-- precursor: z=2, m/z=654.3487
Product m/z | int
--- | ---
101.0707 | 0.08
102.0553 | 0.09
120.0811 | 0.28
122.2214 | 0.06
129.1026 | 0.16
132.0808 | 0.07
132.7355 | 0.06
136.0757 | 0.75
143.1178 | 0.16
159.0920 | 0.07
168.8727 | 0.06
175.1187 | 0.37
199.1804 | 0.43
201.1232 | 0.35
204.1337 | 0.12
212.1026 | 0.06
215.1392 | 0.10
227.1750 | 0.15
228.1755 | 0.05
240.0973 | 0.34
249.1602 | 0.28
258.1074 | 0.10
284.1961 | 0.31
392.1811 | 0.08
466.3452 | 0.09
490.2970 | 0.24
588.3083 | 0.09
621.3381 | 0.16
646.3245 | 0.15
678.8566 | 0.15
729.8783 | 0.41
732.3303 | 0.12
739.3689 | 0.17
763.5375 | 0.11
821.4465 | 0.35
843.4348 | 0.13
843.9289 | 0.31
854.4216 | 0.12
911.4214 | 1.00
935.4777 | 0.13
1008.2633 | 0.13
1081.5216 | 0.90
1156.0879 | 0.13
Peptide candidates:
- ILGIGDYNSSIR - 90%
Modifications: none
Formula: C57H94N16O19
Error: -4.0 ppm
Matched intensity: 47%
Bonds covered: 5 of 11
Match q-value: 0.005
Measured neutral mass: 1306.683 Da
Matched peaks: 136.0757 -> imm(Y) | 175.1187 -> y1 | 199.1804 -> a2 | 201.1232 -> SI internal | 227.1750 -> b2 | 284.1961 -> b3 | 739.3689 -> y6 | 911.4214 -> y8 | 1081.5216 -> y10

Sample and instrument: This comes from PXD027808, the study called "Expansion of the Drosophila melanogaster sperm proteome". Sample: Drosophila melanogaster. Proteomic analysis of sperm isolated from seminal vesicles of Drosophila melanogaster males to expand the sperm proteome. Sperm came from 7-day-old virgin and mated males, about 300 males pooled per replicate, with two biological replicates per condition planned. Conditions of this sample: strain: w1118; material: sperm from seminal vesicles; time: 7 days old; medium: cornmeal medium. Proteins were subjected to digestion with trypsin. Note that the instrument was Q Exactive.